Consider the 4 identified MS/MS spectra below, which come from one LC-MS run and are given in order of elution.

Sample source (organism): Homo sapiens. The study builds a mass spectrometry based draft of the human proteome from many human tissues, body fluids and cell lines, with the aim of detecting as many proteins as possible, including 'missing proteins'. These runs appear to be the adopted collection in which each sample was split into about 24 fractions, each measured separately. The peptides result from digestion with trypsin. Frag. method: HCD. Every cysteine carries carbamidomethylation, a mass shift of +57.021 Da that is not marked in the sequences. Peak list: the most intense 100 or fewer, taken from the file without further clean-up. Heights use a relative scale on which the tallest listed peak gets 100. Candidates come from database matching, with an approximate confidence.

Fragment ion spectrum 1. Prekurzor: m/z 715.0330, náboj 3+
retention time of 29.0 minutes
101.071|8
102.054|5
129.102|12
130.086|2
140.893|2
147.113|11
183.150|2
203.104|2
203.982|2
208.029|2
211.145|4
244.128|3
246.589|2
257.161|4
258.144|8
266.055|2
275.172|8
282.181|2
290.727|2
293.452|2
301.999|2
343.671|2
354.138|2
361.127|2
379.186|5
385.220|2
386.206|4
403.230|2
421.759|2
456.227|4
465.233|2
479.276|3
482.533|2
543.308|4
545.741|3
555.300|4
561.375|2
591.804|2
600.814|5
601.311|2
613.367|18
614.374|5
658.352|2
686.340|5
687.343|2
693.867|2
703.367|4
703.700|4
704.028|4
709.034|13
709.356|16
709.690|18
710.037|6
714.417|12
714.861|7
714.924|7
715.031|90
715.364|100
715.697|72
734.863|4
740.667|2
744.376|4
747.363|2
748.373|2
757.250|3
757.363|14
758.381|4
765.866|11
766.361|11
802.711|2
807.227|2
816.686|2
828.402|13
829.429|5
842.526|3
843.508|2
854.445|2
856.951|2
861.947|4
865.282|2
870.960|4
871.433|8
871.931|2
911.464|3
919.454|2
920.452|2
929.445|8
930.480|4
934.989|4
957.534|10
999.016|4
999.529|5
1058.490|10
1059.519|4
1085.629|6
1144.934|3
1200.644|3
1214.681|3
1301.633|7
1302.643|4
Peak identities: 147.113 -> y1; 275.172 -> y2; 403.230 -> y3; 613.367 -> y5; 842.526 -> y7; 421.759 -> y7 2+; 957.534 -> y8; 479.276 -> y8 2+; 543.308 -> y9 2+; 658.352 -> y11 2+; 693.867 -> y12 2+; 555.300 -> b4; 686.340 -> b5; 343.671 -> b5 2+; 757.363 -> b6; 379.186 -> b6 2+; 828.402 -> b7; 929.445 -> b8; 465.233 -> b8 2+; 1058.490 -> b9; 765.866 -> b13 2+; 129.102 -> y1-H2O; 130.086 -> y1-NH3; 257.161 -> y2-H2O; 258.144 -> y2-NH3; 385.220 -> y3-H2O; 386.206 -> y3-NH3; 456.227 -> b8-H2O 2+; 709.034 -> parent-H2O 3+; 709.356 -> parent-NH3 3+; 715.031 -> parent 3+; 183.150 -> int PL-CO; 211.145 -> int PL; 244.128 -> int DK; 101.071 -> imm Q; 102.054 -> imm E; 614.374 -> y5 13C; 687.343 -> b5 13C; 709.690 -> parent-NH3 3+ 13C; 715.364 -> parent 3+ 13C; 715.697 -> parent 3+ 13C2; 766.361 -> b13 2+ 13C
Putative IDs:
* [Acetyl]-IRDQMAATEQDKTPLQQK 0.99
Intensity explained: 73% | Order not shown by the fragments: I1-Q4, K12-T13, P14-L15

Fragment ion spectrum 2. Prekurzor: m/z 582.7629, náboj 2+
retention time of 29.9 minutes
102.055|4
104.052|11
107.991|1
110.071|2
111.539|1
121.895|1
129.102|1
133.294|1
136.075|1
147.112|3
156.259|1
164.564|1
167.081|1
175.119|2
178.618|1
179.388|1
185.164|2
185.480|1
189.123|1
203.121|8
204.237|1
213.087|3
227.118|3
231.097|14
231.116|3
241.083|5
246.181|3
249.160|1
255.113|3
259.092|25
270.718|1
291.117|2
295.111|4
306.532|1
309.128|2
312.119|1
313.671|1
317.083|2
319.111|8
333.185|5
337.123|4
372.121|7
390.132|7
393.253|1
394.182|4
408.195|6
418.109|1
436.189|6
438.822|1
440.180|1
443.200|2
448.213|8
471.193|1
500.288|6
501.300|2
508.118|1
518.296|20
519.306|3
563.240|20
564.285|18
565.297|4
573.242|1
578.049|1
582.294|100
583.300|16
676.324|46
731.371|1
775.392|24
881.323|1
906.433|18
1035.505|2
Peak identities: 175.119 -> y1; 333.185 -> y3; 448.213 -> y4; 563.240 -> y5; 676.324 -> y6; 775.392 -> y7; 906.433 -> y8; 259.092 -> b2; 390.132 -> b3; 241.083 -> b2-H2O; 372.121 -> b3-H2O; 471.193 -> b4-H2O; 102.055 -> a1; 231.097 -> a2; 203.121 -> int MV-CO; 231.116 -> int MV; 104.052 -> imm M
Putative IDs:
* EEMVLDDSAR 0.99
Intensity explained: 44% | Order not shown by the fragments: S8-A9

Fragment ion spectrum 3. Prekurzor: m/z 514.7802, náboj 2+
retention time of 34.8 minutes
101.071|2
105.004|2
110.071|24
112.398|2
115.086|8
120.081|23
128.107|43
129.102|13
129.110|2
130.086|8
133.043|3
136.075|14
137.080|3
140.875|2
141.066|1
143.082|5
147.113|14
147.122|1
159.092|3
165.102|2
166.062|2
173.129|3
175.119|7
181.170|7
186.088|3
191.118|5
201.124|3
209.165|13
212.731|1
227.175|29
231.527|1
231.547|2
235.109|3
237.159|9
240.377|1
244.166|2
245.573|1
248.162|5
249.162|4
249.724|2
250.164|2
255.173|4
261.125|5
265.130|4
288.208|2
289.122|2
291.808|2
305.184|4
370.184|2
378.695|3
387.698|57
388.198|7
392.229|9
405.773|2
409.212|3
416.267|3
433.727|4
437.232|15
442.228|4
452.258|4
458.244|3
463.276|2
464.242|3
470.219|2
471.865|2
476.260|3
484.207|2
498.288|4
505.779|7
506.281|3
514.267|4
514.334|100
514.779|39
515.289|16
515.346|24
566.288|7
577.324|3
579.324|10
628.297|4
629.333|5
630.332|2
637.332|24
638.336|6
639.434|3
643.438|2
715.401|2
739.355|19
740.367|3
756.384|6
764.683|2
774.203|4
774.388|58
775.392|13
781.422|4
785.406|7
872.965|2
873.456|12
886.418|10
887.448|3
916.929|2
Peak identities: 147.113 -> y1; 248.162 -> y2; 305.184 -> y3; 452.258 -> y4; 566.288 -> y5; 637.332 -> y6; 774.388 -> y7; 387.698 -> y7 2+; 873.456 -> y8; 437.232 -> y8 2+; 255.173 -> b2; 392.229 -> b3; 129.102 -> y1-H2O; 130.086 -> y1-NH3; 756.384 -> y7-H2O; 378.695 -> y7-H2O 2+; 237.159 -> b2-H2O; 128.107 -> a1; 227.175 -> a2; 505.779 -> parent-H2O 2+; 514.779 -> parent 2+; 186.088 -> int AN; 110.071 -> imm H; 120.081 -> imm F; 129.110 -> a1 13C; 388.198 -> y7 2+ 13C; 506.281 -> parent-H2O 2+ 13C; 638.336 -> y6 13C; 775.392 -> y7 13C
Putative IDs:
* [Acetyl]-LVHANFGTK 0.99
Intensity explained: 54% | Order not shown by the fragments: none

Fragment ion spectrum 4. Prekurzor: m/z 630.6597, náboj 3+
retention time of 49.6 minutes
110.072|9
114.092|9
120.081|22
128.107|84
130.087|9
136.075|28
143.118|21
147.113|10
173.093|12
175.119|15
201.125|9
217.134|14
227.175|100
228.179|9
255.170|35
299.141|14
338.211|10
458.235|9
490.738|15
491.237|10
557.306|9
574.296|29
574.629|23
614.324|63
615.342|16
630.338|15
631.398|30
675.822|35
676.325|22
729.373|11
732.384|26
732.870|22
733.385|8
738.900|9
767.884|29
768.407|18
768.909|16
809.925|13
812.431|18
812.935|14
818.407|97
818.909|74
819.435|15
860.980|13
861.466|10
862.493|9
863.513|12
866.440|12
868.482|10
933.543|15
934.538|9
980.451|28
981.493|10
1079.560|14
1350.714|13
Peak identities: 175.119 -> y1; 614.324 -> y6; 980.451 -> y9; 675.822 -> y13 2+; 767.884 -> y15 2+; 818.407 -> y16 2+; 255.170 -> b2; 338.211 -> b3-H2O; 128.107 -> a1; 227.175 -> a2; 173.093 -> int TA; 201.125 -> int VT; 110.072 -> imm H; 228.179 -> a2 13C; 676.325 -> y13 2+ 13C; 818.909 -> y16 2+ 13C
Putative IDs:
* [Acetyl]-LVTAIGDVVNHDPAVGDR 0.90
Intensity explained: 52% | Order not shown by the fragments: L1-V2, A4-I5, G6-V9, N10-D12, P13-D17